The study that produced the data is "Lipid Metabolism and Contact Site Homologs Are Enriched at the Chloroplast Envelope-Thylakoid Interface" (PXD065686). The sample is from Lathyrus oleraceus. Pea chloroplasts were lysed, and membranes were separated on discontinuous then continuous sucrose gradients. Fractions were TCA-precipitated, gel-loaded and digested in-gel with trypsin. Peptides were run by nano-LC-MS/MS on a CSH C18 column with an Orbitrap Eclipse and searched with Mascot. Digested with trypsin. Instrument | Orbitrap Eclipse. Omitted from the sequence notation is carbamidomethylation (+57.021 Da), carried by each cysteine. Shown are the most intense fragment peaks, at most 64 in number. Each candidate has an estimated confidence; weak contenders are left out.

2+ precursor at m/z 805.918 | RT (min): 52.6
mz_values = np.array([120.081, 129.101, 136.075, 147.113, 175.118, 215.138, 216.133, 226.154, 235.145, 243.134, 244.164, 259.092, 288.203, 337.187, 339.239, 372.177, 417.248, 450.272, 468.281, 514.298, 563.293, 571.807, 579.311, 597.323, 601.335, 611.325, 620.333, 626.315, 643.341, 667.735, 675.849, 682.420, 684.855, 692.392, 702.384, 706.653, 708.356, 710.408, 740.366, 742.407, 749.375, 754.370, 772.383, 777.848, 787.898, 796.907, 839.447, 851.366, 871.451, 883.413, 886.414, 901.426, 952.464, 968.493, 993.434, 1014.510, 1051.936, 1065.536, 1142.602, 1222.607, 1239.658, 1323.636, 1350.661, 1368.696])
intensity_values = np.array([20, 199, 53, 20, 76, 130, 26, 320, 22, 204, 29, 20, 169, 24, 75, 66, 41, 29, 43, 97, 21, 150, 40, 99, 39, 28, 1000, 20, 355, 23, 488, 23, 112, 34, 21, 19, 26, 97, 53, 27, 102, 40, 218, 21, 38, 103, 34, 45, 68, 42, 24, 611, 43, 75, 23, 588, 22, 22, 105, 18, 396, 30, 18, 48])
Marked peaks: 175.118 -> y1+, 288.203 -> y2+, 417.248 -> y3+, 643.341 -> y5+, 772.383 -> y6+, 901.426 -> y7+, 1014.510 -> y8+, 1142.602 -> y9+, 571.807 -> y9++, 1239.658 -> y10+, 620.333 -> y10++, 1368.696 -> y11+, 684.855 -> y11++, 749.375 -> y12++, 243.134 -> b2+, 372.177 -> b3+, 597.323 -> b5+, 710.408 -> b6+, 839.447 -> b7+, 968.493 -> b8+, 1065.536 -> b9+, 1323.636 -> b11+, 626.315 -> y5-NH3+, 754.370 -> y6-H2O+, 883.413 -> y7-H2O+, 563.293 -> y9-NH3++, 611.325 -> y10-H2O++, 675.849 -> y11-H2O++, 740.366 -> y12-H2O++, 579.311 -> b5-H2O+, 692.392 -> b6-H2O+, 215.138 -> a2+, 796.907 -> p-H2O++, 226.154 -> PK internal, 259.092 -> EE internal, 339.239 -> PKI internal, 468.281 -> EPKI internal
Assignment: IEEPKIEEPEEIR
How sure: 99%
Mods: none
Formula: C70H115N17O26
Cleavages seen: 12 of 12
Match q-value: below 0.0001
Measured neutral mass: 1609.821 Da
Order not shown by the fragments: none